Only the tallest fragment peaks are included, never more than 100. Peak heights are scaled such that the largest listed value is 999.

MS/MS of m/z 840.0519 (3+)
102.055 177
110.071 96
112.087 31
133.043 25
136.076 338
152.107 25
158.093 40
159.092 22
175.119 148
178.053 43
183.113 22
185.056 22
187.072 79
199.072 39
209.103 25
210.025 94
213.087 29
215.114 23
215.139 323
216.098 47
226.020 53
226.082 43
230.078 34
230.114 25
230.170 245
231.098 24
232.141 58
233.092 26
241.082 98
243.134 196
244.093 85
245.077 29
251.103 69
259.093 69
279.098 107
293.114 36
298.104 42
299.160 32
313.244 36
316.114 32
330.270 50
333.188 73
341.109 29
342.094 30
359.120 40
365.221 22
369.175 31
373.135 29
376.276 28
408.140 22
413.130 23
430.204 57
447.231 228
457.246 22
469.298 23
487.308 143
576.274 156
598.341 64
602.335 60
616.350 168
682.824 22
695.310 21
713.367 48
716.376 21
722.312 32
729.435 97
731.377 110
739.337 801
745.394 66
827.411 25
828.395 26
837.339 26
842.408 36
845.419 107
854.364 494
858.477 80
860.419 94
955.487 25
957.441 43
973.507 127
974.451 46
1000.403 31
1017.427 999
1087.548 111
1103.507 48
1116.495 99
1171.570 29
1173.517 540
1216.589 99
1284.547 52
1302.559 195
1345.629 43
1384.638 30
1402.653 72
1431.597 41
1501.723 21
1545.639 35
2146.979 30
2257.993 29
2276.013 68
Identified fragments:
- 175.119: y1 +R
- 232.141: y2 +G
- 333.188: y3 +T
- 447.231: y4 +N
- 576.274: y5 +E
- 739.337: y6 +Y
- 854.364: y7 +D
- 1017.427: y8 +Y
- 1116.495: y9 +V
- 1173.517: y10 +G
- 1302.559: y11 +E
- 1431.597: y12 +E
- 1545.639: y13 +N
- 2146.979: y16 +K(tmt)ED
- 2276.013: y17 +E
- 243.134: b2 +LE
- 729.435: b4 +EK(tmt)
- 365.221: b4 2+
- 858.477: b5 +E
- 973.507: b6 +D
- 1087.548: b7 +N
- 1216.589: b8 +E
- 1345.629: b9 +E
- 1402.653: b10 +G
- 1501.723: b11 +V
- 158.093: y1-NH3
- 215.114: y2-NH3
- 430.204: y4-NH3
- 722.312: y6-NH3
- 837.339: y7-NH3
- 1000.403: y8-NH3
- 1284.547: y11-H2O
- 2257.993: y17-H2O
- 955.487: b6-H2O
- 1384.638: b10-H2O
- 215.139: a2
- 187.072: EG internal
- 216.098: NT internal
- 226.082: NE-H2O internal
- 230.078: DN internal
- 231.098: EE-CO internal
- 241.082: EE-H2O internal
- 244.093: NE internal
- 245.077: ED internal
- 251.103: YD-CO internal
- 259.093: EE internal
- 279.098: YD internal
- 293.114: YE internal
- 298.104: EEG-H2O internal
- 316.114: EEG internal
- 341.109: EDN-H2O internal
- 359.120: EDN internal
- 373.135: NEE internal
- 408.140: DYE internal
- 469.298: EK(tmt)-H2O internal
- 487.308: EK(tmt) internal
- 598.341: EEK(tmt)-H2O internal
- 602.335: K(tmt)ED internal
- 616.350: EEK(tmt) internal
- 716.376: K(tmt)EDN internal
- 731.377: EK(tmt)ED internal
- 745.394: EEK(tmt)E internal
- 102.055: Imm-E
- 112.087: Imm-R-NH3
- 136.076: Imm-Y
- 230.170: intact tag
Rank 1: LEEK(tmt)EDNEEGVYDYENTGR
Conf.: 99%
PTMs: a TMT 6/10/11-plex tag on K4
Molecular formula: C103[13C]4H161N26[15N]O43
Calculated monoisotopic mass: 2517.1346 Da
Error: -0.3 ppm
Backbone bonds with an ion: 17 of 18
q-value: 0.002
Protein: Filaggrin (FLG, P20930)
Taxon: Homo sapiens
Neutral mass: 2517.134 Da
Residues whose order the peaks leave open: L1-E2

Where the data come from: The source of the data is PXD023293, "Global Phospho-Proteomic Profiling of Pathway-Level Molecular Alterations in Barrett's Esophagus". This one is from Homo sapiens. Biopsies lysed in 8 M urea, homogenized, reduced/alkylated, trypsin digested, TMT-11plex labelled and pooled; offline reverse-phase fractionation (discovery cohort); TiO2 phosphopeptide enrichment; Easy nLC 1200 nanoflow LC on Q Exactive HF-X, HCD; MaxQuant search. The protease used was trypsin. The instrument used was Q Exactive HF-X. These are deconvoluted peaks, so an ion of higher charge, the precursor included, can appear at its 1+ m/z.